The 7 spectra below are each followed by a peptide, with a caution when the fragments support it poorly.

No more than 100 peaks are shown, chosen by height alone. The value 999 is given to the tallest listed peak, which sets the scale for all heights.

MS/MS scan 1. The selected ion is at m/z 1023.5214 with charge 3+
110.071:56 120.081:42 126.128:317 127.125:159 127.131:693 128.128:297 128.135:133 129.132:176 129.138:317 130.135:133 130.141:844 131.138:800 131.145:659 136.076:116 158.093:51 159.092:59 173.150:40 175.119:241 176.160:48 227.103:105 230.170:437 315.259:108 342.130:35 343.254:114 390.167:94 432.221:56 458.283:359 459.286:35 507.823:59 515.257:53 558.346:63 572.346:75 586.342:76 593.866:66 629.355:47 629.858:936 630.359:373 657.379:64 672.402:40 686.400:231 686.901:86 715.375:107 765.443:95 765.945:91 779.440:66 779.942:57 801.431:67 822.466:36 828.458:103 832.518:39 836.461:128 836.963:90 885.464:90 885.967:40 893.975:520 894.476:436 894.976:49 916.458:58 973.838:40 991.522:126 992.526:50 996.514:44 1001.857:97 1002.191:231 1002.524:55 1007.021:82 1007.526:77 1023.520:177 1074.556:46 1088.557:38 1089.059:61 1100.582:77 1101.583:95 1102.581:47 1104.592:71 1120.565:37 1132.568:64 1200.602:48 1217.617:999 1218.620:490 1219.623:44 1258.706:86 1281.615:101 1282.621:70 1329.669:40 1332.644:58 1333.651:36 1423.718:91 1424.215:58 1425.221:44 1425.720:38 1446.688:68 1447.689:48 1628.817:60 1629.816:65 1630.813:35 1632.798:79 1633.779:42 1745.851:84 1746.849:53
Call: (tmt)-IDQAK(tmt)EDLWNDPEYLSLM(ox)QER selected as M+1, probability 0.99
Formula: C129[13C]8H213N31[15N]2O44S
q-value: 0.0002
Protein match: Protein NipSnap (Nipsnap, Q9VXK0)
Order not fixed by the main ion series: P12-E13, L15-M18, Q19-E20
Marked peaks: y1 at 175.119, y3 at 432.221, y10 at 1281.615, b1 at 343.254, b2 at 458.283, b3 at 586.342, b4 at 657.379, b5 2+ at 507.823, b6 2+ at 572.346, b7 at 1258.706, b7 2+ at 629.858, b8 2+ at 686.400, b9 2+ at 779.440, b10 2+ at 836.461, b11 2+ at 893.975, b13 2+ at 1007.021, b14 2+ at 1088.557, y1-NH3 at 158.093, y4-CH4SO at 515.257, y6-CH4SO at 715.375, y7-CH4SO at 828.458, y8-CH4SO at 991.522, y9-CH4SO at 1120.565, y10-CH4SO at 1217.617, y11-CH4SO at 1332.644, y12-CH4SO at 1446.688, y14-CH4SO at 1745.851, b11-NH3 2+ at 885.464, a1 at 315.259, a3 at 558.346, parent-CH4SO 3+ at 1001.857, PE internal at 227.103, DPE internal at 342.130, PEY internal at 390.167, immonium Y at 136.076, immonium W at 159.092, tag ion at 230.170, tag reporter at 126.128, tag reporter at 127.125, tag reporter at 127.131, tag reporter at 128.128, tag reporter at 128.135, tag reporter at 129.132, tag reporter at 129.138, tag reporter at 130.135, tag reporter at 130.141, tag reporter at 131.138, tag reporter at 131.145, b2 iso1 at 459.286, b7 2+ iso1 at 630.359, b8 2+ iso1 at 686.901, b9 2+ iso1 at 779.942, b10 2+ iso1 at 836.963, b11-NH3 2+ iso1 at 885.967, b11 2+ iso1 at 894.476, b11 2+ iso2 at 894.976, y8-CH4SO iso1 at 992.526, parent-CH4SO 3+ iso1 at 1002.191, parent-CH4SO 3+ iso2 at 1002.524, b13 2+ iso1 at 1007.526, b14 2+ iso1 at 1089.059, y10-CH4SO iso1 at 1218.620, y10-CH4SO iso2 at 1219.623, y10 iso1 at 1282.621, y11-CH4SO iso1 at 1333.651, y12-CH4SO iso1 at 1447.689, y14-CH4SO iso1 at 1746.849

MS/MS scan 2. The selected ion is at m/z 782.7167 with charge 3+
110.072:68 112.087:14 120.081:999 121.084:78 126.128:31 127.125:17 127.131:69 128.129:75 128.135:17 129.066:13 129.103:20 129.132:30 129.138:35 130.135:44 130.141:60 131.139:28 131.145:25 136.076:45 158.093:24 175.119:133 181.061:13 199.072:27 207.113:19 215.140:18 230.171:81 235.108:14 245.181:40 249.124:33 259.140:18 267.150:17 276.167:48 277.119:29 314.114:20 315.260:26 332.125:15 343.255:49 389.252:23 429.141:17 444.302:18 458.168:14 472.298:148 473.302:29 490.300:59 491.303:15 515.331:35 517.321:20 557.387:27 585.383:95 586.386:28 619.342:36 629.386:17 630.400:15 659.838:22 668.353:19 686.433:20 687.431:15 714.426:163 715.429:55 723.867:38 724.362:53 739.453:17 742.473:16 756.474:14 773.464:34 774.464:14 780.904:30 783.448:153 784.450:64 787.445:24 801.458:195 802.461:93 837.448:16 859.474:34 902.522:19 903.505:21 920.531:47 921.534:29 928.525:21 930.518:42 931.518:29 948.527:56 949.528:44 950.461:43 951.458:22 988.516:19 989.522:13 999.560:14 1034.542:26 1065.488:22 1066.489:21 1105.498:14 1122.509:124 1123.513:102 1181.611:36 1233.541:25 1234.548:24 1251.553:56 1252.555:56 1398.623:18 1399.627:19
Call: (tmt)-IEIESFFEGDD(-h2o)FSETLTR, probability 0.85; else (tmt)-IEIESFFEGD(-h2o)DFSETLTR, probability 0.05
Positional isomers that this scan does not fully resolve.
Formula: C103[13C]4H157N22[15N]O36
Precursor error: +0.7 ppm
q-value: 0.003
Protein match: Endoplasmic reticulum chaperone BiP (Hsc70-3, P29844)
Order not fixed by the main ion series: D11-S13
Marked peaks (best match): y1 at 175.119, y2 at 276.167, y3 at 389.252, y4 at 490.300, y5 at 619.342, y8 at 950.461, y9 at 1065.488, y10 at 1122.509, y11 at 1251.553, y12 at 1398.623, b1 at 343.255, b2 at 472.298, b3 at 585.383, b4 at 714.426, b5 at 801.458, b6 at 948.527, y1-NH3 at 158.093, y2-NH3 at 259.140, y11-H2O at 1233.541, b6-H2O at 930.518, a1 at 315.260, a2 at 444.302, a3 at 557.387, a4 at 686.433, a5 at 773.464, a6 at 920.531, SF-CO internal at 207.113, TL internal at 215.140, SF internal at 235.108, FE-CO internal at 249.124, FE internal at 277.119, D(-h2o)FS-H2O internal at 314.114, D(-h2o)FS internal at 332.125, immonium R-NH3 at 112.087, immonium F at 120.081, tag ion at 230.171, tag reporter at 126.128, tag reporter at 127.125, tag reporter at 127.131, tag reporter at 128.129, tag reporter at 128.135, tag reporter at 129.132, tag reporter at 129.138, tag reporter at 130.135, tag reporter at 130.141, tag reporter at 131.139, tag reporter at 131.145, immonium F iso1 at 121.084, b2 iso1 at 473.302, y4 iso1 at 491.303, b3 iso1 at 586.386, a4 iso1 at 687.431, b4 iso1 at 715.429, a5 iso1 at 774.464, b5 iso1 at 802.461, a6 iso1 at 921.534, b6-H2O iso1 at 931.518, b6 iso1 at 949.528, y8 iso1 at 951.458, y9 iso1 at 1066.489, y10 iso1 at 1123.513, y11-H2O iso1 at 1234.548, y11 iso1 at 1252.555, y12 iso1 at 1399.627

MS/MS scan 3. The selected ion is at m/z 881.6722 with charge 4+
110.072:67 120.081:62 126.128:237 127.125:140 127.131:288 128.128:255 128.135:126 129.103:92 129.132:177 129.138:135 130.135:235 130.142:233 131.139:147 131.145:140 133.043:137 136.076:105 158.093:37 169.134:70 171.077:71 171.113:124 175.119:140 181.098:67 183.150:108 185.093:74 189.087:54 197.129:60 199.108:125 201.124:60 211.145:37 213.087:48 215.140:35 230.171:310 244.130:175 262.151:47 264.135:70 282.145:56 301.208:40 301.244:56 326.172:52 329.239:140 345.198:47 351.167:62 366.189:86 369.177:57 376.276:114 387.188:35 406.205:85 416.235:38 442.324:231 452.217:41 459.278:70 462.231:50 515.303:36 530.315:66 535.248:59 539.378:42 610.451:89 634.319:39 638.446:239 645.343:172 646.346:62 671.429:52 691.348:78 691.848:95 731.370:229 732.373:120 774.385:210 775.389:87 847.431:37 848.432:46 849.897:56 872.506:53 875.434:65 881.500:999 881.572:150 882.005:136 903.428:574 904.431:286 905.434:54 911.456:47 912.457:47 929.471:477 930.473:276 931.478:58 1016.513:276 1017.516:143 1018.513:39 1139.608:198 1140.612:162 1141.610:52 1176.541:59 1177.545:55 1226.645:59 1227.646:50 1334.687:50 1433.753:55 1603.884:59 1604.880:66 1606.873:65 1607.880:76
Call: (tmt)-TQADEEIC(cam)STSDLETSPTTSPIPTPVESGSR selected as M+2, probability 0.99
Formula: C142[13C]4H238N37[15N]O60S
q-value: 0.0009
Order not fixed by the main ion series: T1-Q2, S9-T19, P21-I22, P23-T24, S28-G29
Marked peaks: y1 at 175.119, y2 at 262.151, y4 at 406.205, y5 at 535.248, y6 at 634.319, y7 at 731.370, y7 2+ at 366.189, y9 at 929.471, y11 at 1139.608, y12 at 1226.645, b2 at 459.278, b3 at 530.315, b4 at 645.343, b5 at 774.385, b6 at 903.428, b7 at 1016.513, b8 at 1176.541, y1-NH3 at 158.093, y9-H2O at 911.456, y17-H2O 2+ at 848.432, a6 at 875.434, PV-CO internal at 169.134, ST-H2O internal at 171.077, PT-CO internal at 171.113, PT-H2O internal at 181.098, PI-CO internal at 183.150, SP internal at 185.093, ST internal at 189.087, PV internal at 197.129, PT internal at 199.108, PI internal at 211.145, PVE internal at 326.172, TSPT internal at 387.188, immonium C(cam) at 133.043, tag ion at 230.171, tag reporter at 126.128, tag reporter at 127.125, tag reporter at 127.131, tag reporter at 128.128, tag reporter at 128.135, tag reporter at 129.132, tag reporter at 129.138, tag reporter at 130.135, tag reporter at 130.142, tag reporter at 131.139, tag reporter at 131.145, b4 iso1 at 646.346, y7 iso1 at 732.373, b5 iso1 at 775.389, b6 iso1 at 904.431, b6 iso2 at 905.434, y9-H2O iso1 at 912.457, y9 iso1 at 930.473, y9 iso2 at 931.478, b7 iso1 at 1017.516, b7 iso2 at 1018.513, y11 iso1 at 1140.612, y11 iso2 at 1141.610, b8 iso1 at 1177.545, y12 iso1 at 1227.646

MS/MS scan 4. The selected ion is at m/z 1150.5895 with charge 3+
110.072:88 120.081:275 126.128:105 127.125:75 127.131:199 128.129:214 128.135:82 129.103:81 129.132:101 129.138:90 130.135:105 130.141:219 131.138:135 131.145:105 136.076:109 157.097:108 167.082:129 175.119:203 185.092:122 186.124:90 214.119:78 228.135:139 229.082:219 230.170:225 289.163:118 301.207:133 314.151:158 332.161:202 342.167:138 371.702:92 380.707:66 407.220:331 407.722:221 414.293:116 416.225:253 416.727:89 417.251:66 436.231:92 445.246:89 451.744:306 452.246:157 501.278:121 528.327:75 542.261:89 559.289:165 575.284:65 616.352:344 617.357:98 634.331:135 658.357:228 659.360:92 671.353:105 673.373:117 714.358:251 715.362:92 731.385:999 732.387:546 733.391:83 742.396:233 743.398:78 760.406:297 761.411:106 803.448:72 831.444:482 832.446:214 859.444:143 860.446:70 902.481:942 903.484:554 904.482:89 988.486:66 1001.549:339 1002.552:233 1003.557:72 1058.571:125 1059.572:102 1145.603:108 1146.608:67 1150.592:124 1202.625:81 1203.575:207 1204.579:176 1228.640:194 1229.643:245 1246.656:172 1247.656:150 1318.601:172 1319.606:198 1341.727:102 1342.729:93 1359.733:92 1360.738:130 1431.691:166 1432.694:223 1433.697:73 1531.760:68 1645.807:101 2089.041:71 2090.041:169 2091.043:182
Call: (tmt)-ALSDGSAAVGSTIPSFLN(deam)VIDTNEQPPTFNR selected as M+1, probability 0.80; else (tmt)-ALSDGSAAVGSTIPSFLNVIDTNEQPPTFNR selected as M+2, probability 0.10
A deamidated peptide is hard to tell from a heavier isotope of the unmodified one.
Protein match: V-type proton ATPase subunit a (Vha100-2, Q9VE75)
Marked peaks (best match): y1 at 175.119, y2 at 289.163, y3 at 436.231, y5 at 634.331, y6 at 731.385, y7 at 859.444, y8 at 988.486, y10 at 1203.575, y11 at 1318.601, y12 at 1431.691, y18 at 2090.041, b1 at 301.207, b2 at 414.293, b4 at 616.352, b5 at 673.373, b6 at 760.406, b7 at 831.444, b8 at 902.481, b9 at 1001.549, b10 at 1058.571, b11 at 1145.603, b12 at 1246.656, b13 at 1359.733, y6-NH3 at 714.358, b6-H2O at 742.396, b12-H2O at 1228.640, b13-H2O at 1341.727, a7 at 803.448, VG-CO internal at 129.103, VG internal at 157.097, PS-H2O internal at 167.082, PS internal at 185.092, AVG internal at 228.135, PSF-H2O internal at 314.151, PSF internal at 332.161, IPSF internal at 445.246, immonium F at 120.081, tag ion at 230.170, tag reporter at 126.128, tag reporter at 127.125, tag reporter at 127.131, tag reporter at 128.129, tag reporter at 128.135, tag reporter at 129.132, tag reporter at 129.138, tag reporter at 130.135, tag reporter at 130.141, tag reporter at 131.138, tag reporter at 131.145, b4 iso1 at 617.357, y6-NH3 iso1 at 715.362, y6 iso1 at 732.387, y6 iso2 at 733.391, b6-H2O iso1 at 743.398, b6 iso1 at 761.411, b7 iso1 at 832.446, y7 iso1 at 860.446, b8 iso1 at 903.484, b8 iso2 at 904.482, b9 iso1 at 1002.552, b9 iso2 at 1003.557, b10 iso1 at 1059.572, b11 iso1 at 1146.608, y10 iso1 at 1204.579, b12-H2O iso1 at 1229.643, b12 iso1 at 1247.656, y11 iso1 at 1319.606, b13-H2O iso1 at 1342.729, b13 iso1 at 1360.738, y12 iso1 at 1432.694, y12 iso2 at 1433.697, y18 iso1 at 2091.043

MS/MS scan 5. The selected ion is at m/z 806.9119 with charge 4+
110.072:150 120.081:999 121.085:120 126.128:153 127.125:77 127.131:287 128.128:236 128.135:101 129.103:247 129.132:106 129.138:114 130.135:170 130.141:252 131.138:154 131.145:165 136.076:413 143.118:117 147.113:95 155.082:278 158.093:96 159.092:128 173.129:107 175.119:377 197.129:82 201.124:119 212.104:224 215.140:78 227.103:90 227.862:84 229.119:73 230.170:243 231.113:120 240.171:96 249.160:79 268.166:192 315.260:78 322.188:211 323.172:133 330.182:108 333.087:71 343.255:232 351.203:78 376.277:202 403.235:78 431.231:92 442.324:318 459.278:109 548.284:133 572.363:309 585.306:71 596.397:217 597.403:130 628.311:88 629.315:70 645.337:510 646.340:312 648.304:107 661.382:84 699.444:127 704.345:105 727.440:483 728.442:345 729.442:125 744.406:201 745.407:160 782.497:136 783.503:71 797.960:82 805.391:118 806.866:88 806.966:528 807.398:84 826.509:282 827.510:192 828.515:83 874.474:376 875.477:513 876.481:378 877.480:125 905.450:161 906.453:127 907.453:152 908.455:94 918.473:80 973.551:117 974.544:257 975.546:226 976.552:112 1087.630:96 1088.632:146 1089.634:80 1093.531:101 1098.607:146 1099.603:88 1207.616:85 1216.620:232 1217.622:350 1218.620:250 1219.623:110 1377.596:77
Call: (tmt)-IVPGMVFTVEPGIYIGQDC(cam)GDVPPEFR selected as M+3, probability 0.90
Formula: C144[13C]4H226N33[15N]O42S2
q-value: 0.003
Protein match: GH19483p (Dmel\CG9581, Q9W5W7)
Order not fixed by the main ion series: P3-G4, F7-D21, P24-E25
Marked peaks: y1 at 175.119, y2 at 322.188, y4 at 548.284, y5 at 645.337, y5 2+ at 323.172, y6 at 744.406, b1 at 343.255, b2 at 442.324, b4 at 596.397, b5 at 727.440, b6 at 826.509, y1-NH3 at 158.093, y5-NH3 at 628.311, a1 at 315.260, a5 at 699.444, PGI internal at 268.166, DC(cam)G internal at 333.087, PGIY internal at 431.231, immonium F at 120.081, immonium Y at 136.076, tag ion at 230.170, tag reporter at 126.128, tag reporter at 127.125, tag reporter at 127.131, tag reporter at 128.128, tag reporter at 128.135, tag reporter at 129.132, tag reporter at 129.138, tag reporter at 130.135, tag reporter at 130.141, tag reporter at 131.138, tag reporter at 131.145, immonium F iso1 at 121.085, b4 iso1 at 597.403, y5-NH3 iso1 at 629.315, y5 iso1 at 646.340, b5 iso1 at 728.442, b5 iso2 at 729.442, y6 iso1 at 745.407, b6 iso1 at 827.510, b6 iso2 at 828.515

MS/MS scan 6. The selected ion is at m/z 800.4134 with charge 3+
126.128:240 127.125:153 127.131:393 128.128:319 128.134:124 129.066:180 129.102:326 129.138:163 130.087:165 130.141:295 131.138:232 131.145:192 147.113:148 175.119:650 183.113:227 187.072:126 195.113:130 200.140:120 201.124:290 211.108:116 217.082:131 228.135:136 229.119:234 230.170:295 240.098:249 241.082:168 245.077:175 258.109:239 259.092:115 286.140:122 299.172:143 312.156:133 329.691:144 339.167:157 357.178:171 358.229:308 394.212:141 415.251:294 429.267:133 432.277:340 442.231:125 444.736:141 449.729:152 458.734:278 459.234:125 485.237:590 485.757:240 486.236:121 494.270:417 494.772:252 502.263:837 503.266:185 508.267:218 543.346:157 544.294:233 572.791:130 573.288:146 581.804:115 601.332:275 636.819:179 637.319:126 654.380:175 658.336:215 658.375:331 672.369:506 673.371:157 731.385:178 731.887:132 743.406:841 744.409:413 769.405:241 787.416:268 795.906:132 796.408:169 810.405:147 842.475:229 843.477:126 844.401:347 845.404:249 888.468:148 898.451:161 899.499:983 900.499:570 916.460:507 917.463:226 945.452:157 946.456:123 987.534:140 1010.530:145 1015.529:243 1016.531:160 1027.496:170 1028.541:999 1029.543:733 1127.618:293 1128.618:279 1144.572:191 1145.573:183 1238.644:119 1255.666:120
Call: QGK(tmt)DEEVEQVEGVAAVPTER, probability 0.99
Formula: C98[13C]4H168N27[15N]O38
Precursor error: +0.2 ppm
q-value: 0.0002
Protein match: Leucine-rich PPR motif-containing protein, mitochondrial (bsf, Q9VJ86)
Order not fixed by the main ion series: Q1-K3, P17-E19
Marked peaks: y1 at 175.119, y4 at 502.263, y5 at 601.332, y6 at 672.369, y7 at 743.406, y8 at 842.475, y9 at 899.499, y10 at 1028.541, y11 at 1127.618, y12 at 1255.666, b3 at 543.346, b4 at 658.375, b4 2+ at 329.691, b5 at 787.416, b5 2+ at 394.212, b6 at 916.460, b6 2+ at 458.734, b7 at 1015.529, b7 2+ at 508.267, b8 at 1144.572, b8 2+ at 572.791, b9 2+ at 636.819, y4-NH3 at 485.237, y10-H2O at 1010.530, y12-NH3 at 1238.644, b5-H2O at 769.405, b6-H2O at 898.451, b6-H2O 2+ at 449.729, a6 at 888.468, a7 at 987.534, EG internal at 187.072, QV-CO internal at 200.140, EV-CO internal at 201.124, EV-H2O internal at 211.108, DE-CO internal at 217.082, QV internal at 228.135, EV internal at 229.119, EQ-H2O internal at 240.098, EE-H2O internal at 241.082, DE internal at 245.077, EQ internal at 258.109, EE internal at 259.092, VEG internal at 286.140, GVAA internal at 299.172, VEQ-H2O internal at 339.167, VEQ internal at 357.178, tag ion at 230.170, tag reporter at 126.128, tag reporter at 127.125, tag reporter at 127.131, tag reporter at 128.128, tag reporter at 128.134, tag reporter at 129.138, tag reporter at 130.141, tag reporter at 131.138, tag reporter at 131.145, b6 2+ iso1 at 459.234, y4-NH3 iso1 at 486.236, y4 iso1 at 503.266, b8 2+ iso1 at 573.288, b9 2+ iso1 at 637.319, y6 iso1 at 673.371, y7 iso1 at 744.409, y8 iso1 at 843.477, y9 iso1 at 900.499, b6 iso1 at 917.463, b7 iso1 at 1016.531, y10 iso1 at 1029.543, y11 iso1 at 1128.618, b8 iso1 at 1145.573

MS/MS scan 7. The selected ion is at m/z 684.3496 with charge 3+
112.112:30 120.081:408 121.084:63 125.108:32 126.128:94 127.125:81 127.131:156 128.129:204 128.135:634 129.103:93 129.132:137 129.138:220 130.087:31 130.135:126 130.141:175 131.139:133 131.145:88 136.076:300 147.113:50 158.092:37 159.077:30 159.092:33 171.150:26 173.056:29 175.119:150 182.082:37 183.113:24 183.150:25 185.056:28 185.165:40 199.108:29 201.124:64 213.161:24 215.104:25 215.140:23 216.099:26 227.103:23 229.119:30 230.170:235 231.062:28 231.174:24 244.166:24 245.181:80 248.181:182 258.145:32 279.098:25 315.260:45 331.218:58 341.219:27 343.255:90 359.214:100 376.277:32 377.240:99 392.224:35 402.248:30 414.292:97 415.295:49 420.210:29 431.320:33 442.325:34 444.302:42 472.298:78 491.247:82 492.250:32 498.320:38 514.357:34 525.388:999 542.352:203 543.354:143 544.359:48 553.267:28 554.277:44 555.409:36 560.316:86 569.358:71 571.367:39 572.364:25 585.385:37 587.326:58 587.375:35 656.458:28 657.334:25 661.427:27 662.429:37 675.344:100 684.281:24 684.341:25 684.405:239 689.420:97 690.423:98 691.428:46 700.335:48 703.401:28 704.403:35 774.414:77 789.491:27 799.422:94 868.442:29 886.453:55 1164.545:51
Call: (tmt)-FPID(-h2o)DSYDIVDSAGVAR, probability 0.45; else (tmt)-FPIDD(-h2o)SYDIVDSAGVAR, probability 0.45
Positional isomers that this scan does not fully resolve.
Marked peaks (best match): y1 at 175.119, y4 at 402.248, y6 at 560.316, y7 at 675.344, y8 at 774.414, b1 at 377.240, b3 at 587.375, b5 at 799.422, b6 at 886.453, b8 at 1164.545, y1-NH3 at 158.092, y7-H2O at 657.334, b6-H2O at 868.442, SAG internal at 216.099, immonium F at 120.081, immonium Y at 136.076, tag ion at 230.170, tag reporter at 126.128, tag reporter at 127.125, tag reporter at 127.131, tag reporter at 128.129, tag reporter at 128.135, tag reporter at 129.132, tag reporter at 129.138, tag reporter at 130.135, tag reporter at 130.141, tag reporter at 131.139, tag reporter at 131.145, immonium F iso1 at 121.084, tag ion iso1 at 231.174

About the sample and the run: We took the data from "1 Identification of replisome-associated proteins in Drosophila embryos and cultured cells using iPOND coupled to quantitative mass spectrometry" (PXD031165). Taxon: Drosophila melanogaster. Sample conditions: extract: iPOND streptavidin pull-down of EdU-labelled nascent chromatin; multiplexed conditions: EdU pulse and thymidine chase replicates. Proteolysis was carried out with trypsin. How were the ions fragmented? By HCD.